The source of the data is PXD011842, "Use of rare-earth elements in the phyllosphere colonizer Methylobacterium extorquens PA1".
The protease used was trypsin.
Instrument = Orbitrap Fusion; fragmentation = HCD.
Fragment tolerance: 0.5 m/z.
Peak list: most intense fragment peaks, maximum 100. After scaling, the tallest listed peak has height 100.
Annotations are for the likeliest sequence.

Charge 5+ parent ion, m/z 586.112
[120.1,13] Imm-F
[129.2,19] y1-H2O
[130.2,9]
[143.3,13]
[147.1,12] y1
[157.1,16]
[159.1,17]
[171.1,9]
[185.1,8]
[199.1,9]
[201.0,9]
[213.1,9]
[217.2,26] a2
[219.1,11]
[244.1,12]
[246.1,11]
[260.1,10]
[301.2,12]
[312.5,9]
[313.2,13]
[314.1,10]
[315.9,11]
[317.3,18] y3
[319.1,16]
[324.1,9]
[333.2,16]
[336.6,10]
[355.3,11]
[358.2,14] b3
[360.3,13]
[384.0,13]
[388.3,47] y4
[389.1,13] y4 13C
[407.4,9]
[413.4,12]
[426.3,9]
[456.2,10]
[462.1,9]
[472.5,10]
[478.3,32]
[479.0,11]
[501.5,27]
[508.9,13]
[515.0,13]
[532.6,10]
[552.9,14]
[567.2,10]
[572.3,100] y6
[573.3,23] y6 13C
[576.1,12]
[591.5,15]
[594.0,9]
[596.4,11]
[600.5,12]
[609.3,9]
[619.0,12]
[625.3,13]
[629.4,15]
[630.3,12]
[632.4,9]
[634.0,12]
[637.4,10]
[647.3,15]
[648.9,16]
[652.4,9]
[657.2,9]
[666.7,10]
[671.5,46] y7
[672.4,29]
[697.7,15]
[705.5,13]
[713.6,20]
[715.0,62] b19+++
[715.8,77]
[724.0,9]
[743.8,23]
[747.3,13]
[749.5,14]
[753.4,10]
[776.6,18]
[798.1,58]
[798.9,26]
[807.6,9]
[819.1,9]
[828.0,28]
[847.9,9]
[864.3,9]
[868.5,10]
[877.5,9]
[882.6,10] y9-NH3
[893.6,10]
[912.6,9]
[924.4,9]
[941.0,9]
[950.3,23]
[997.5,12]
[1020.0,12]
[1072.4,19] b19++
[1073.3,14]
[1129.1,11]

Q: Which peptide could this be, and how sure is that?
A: MLLMHANNREDVKEAFAGDIVALAGLK (confidence 99%)

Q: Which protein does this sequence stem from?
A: Elongation factor G (fusA, A9W4P8), residues 355 to 381.